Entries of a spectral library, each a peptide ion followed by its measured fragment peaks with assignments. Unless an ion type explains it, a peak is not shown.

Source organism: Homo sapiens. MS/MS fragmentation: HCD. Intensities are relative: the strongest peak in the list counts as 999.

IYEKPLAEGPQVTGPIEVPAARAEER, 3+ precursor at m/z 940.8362
-----
    136.076,109 Y immonium
    173.128,21 int. VT-CO
    175.119,45 y(1)
    183.149,90 int. PL-CO
    201.123,43 int. VT
    211.144,203 int. PL
    240.134,349 int. PAA
    249.160,184 a(2)
    258.146,73 int. EK
    265.119,20 int. YE-CO
    277.154,216 b(2)
    293.113,149 int. YE
    304.160,100 y(2)
    406.198,111 b(3)
    421.209,37 int. YEK
    499.772,52 y(9)²⁺
    631.350,17 b(5)
    748.393,55 y(14)²⁺
    797.923,36 y(15)²⁺
    805.775,151 y(23)³⁺
    848.786,36 y(24)³⁺
    903.477,38 b(17)-NH3²⁺
    910.490,113 y(17)²⁺
    938.999,322 y(18)²⁺
    944.512,17 b(8)
    1003.519,107 y(19)²⁺
    1039.033,123 y(20)²⁺
    1095.595,84 y(21)²⁺
    1135.093,22 y(22)-H2O²⁺
    1135.586,38 y(22)-NH3²⁺
    1144.106,999 y(22)²⁺
    1208.135,46 y(23)²⁺
-----
Confidence: 99%

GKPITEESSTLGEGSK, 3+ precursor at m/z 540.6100
-----
    129.102,682 y(1)-H2O
    147.112,58 y(1)
    183.149,246 int. PI-CO
    186.123,345 b(2)
    187.144,70 int. IT-CO
    203.102,31 int. TE-CO
    211.144,123 int. PI
    215.138,53 int. IT
    231.097,104 int. TE
    234.145,48 y(2)
    291.166,245 y(3)
    294.181,28 int. PIT-H2O
    312.191,81 int. PIT
    337.180,26 y(7)-H2O²⁺
    360.139,74 int. TEE
    396.260,25 b(4)
    420.207,70 y(4)
    441.233,124 int. PITE
    459.219,53 y(5)-H2O
    477.229,999 y(5)
    497.308,26 b(5)
    570.277,134 int. PITEE
    590.313,425 y(6)
    626.352,72 b(6)
    657.311,63 int. PITEES
    691.361,319 y(7)
    717.854,29 y(14)²⁺
    755.390,91 b(7)
    778.394,243 y(8)
    865.421,176 y(9)
    911.452,30 b(9)-H2O
    994.466,85 y(10)
    1012.492,72 b(10)-H2O
    1030.500,30 b(10)
    1224.564,25 y(12)
-----
Confidence: 99%